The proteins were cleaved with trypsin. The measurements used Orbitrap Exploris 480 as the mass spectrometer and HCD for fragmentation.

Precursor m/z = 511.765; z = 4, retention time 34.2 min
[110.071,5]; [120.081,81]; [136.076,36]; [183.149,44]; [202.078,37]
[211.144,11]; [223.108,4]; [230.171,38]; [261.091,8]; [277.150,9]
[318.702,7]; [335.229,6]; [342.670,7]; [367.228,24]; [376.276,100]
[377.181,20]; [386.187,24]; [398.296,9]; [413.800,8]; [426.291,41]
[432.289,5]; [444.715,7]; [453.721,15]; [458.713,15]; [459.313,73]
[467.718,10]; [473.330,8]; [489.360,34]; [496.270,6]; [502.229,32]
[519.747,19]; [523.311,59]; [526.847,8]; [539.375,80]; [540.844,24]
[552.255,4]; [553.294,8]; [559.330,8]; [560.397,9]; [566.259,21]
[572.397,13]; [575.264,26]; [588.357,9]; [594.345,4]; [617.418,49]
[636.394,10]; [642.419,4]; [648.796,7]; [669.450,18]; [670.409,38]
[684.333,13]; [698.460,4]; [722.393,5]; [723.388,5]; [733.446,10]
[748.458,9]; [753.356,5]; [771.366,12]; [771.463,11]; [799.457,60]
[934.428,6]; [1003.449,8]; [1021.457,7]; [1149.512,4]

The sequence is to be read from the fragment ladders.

The precursor, m/z 511.765 with charge state 4+, has neutral mass 2043.031 Da.

Beginning at water plus a proton (19.018), read the y ions from the C-terminus:
y1 376.276: +357.258 = K(+229.16)
y2 489.360: +113.084 = L/I
y3 560.397: +71.037 = A
y4 617.418: +57.021 = G
y5 748.458: +131.040 = M
Interval from the last y ion to the full peptide (MH+): 1295.58 = an unresolved gap

b fragments, read from the N-terminus, starting with one proton (1.007):
b2 496.270: +495.263 = maybe E + H, after taking off the terminal +229.16; order not shown
b3 553.294: +57.024 = G
b4 684.333: +131.039 = M
b5 771.366: +87.033 = S
b6 934.428: +163.062 = Y
b7 1021.457: +87.029 = S
b8 1149.512: +128.055 = Q

Across the two ladders, b 1149.512 to the complement of y 748.458: 147.08 = F

So far the sequence reads {495.263}GMSYSQFMGALK(+229.16), with masses in place of the unread parts. Any L could be I.

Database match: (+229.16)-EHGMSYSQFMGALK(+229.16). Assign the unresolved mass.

(+229.16)-EH weighs 495.264, for the gap of 495.263.
Whole peptide: calculated 2043.032 Da, measured 2043.031.

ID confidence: 95%
Not ruled out: (+229.16)-HEGMSYSQFMGALK(+229.16), 5%
Assignments under the best match: y1 (376.276); y2 (489.360); y3 (560.397); y4 (617.418); y5 (748.458); b2 (496.270); b3 (553.294); b3²⁺ (277.150); b4 (684.333); b4²⁺ (342.670); b5 (771.366); b5²⁺ (386.187); b6 (934.428); b6²⁺ (467.718); b7 (1021.457); b8 (1149.512); b8²⁺ (575.264); b9²⁺ (648.796); b5-H2O (753.356); b5-H2O²⁺ (377.181); b6-H2O²⁺ (458.713); b7-H2O (1003.449); b7-H2O²⁺ (502.229); b8-H2O²⁺ (566.259); imm(H) (110.071); imm(F) (120.081); imm(Y) (136.076); cleaved tag (230.171)